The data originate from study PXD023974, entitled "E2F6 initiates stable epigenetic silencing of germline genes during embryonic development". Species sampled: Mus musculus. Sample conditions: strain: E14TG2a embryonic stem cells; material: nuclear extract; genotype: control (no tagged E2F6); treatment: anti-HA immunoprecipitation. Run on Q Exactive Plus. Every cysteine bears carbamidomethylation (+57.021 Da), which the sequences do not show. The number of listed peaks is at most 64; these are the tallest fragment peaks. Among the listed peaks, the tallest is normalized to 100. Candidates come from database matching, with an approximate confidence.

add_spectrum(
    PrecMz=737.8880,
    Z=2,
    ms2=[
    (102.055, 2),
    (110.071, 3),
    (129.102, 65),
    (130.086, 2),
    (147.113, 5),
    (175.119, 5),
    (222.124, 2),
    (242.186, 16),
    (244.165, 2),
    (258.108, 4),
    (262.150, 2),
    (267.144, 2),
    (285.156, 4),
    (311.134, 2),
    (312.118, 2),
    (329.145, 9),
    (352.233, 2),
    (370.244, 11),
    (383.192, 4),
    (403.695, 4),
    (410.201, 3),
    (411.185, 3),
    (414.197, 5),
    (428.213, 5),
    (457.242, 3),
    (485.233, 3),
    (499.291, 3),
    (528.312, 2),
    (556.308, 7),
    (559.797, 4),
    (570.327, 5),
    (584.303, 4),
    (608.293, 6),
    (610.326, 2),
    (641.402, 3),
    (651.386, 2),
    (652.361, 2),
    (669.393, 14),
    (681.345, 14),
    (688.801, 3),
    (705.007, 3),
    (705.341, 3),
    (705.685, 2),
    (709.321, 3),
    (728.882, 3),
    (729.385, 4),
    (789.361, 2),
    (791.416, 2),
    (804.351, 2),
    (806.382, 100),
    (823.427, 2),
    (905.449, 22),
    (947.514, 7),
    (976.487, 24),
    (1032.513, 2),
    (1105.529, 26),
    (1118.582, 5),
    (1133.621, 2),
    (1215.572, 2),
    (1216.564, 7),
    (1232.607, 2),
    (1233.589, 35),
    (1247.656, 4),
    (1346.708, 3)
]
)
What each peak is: 175.119 is y1; 262.150 is y2; 806.382 is y7; 403.695 is y7 2+; 905.449 is y8; 976.487 is y9; 1105.529 is y10; 1233.589 is y11; 681.345 is y12 2+; 242.186 is b2; 370.244 is b3; 499.291 is b4; 570.327 is b5; 669.393 is b6; 789.361 is y7-NH3; 1215.572 is y11-H2O; 1216.564 is y11-NH3; 608.293 is y11-H2O 2+; 352.233 is b3-H2O; 651.386 is b6-H2O; 652.361 is b6-NH3; 641.402 is a6; 728.882 is parent-H2O 2+; 258.108 is int(QE); 311.134 is int(QEA-H2O); 329.145 is int(QEA); 428.213 is int(QEAV); 457.242 is int(KQEA); 102.055 is imm(E); 729.385 is parent-H2O 2+ isotope
Possible sequences:
1. IKQEAVPSCTVSR: 99%
Theoretical neutral mass: 1473.7610 Da
Error: +0.3 ppm
Explained intensity: 67%
Cleavages seen: 8 of 12
Source protein: Krueppel-like factor 4 (Klf4, Q60793)
Organism: Mus musculus
Measured neutral mass: 1473.761 Da